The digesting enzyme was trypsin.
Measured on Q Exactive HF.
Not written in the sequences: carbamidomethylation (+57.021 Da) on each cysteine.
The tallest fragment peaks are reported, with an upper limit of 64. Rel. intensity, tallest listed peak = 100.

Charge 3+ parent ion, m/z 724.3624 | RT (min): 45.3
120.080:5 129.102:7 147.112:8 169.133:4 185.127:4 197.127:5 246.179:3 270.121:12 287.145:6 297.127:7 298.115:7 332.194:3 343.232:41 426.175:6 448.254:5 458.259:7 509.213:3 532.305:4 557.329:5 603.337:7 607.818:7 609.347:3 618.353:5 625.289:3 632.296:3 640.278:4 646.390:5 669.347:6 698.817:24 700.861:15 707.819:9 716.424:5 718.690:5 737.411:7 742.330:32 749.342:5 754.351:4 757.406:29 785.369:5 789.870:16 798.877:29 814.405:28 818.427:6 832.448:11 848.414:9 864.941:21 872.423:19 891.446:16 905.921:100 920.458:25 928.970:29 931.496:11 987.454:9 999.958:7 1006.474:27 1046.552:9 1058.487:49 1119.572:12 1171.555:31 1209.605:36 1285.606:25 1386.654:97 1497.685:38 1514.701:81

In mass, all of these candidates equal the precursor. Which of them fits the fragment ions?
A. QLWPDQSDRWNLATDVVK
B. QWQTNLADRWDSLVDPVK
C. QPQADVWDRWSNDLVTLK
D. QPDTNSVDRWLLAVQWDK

Candidate B, QWQTNLADRWDSLVDPVK. Compare the matched b and y ions: 3 for A, 11 for B, 3 for C and 2 for D.

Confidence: 99%
Identified fragments: b15-H2O++ 905.921 | y3 343.232 | b12-H2O++ 742.330 | b13-H2O++ 798.877 | y16++ 928.970 | y13++ 757.406 | y14++ 814.405 | y16-NH3++ 920.458 | b11-H2O++ 698.817 | y15++ 864.941 | y12++ 700.861 | b14-H2O++ 848.414 | b11++ 707.819 | y1 147.112 | y10++ 607.818 | y1-H2O 129.102 | b2-H2O 297.127 | y4 458.259 | b2-NH3 298.115 | b3-NH3 426.175 | a2 287.145 | y5 557.329 | precursor-NH3+++ 718.690 | b6-NH3 754.351 | b5-H2O 640.278 | y2 246.179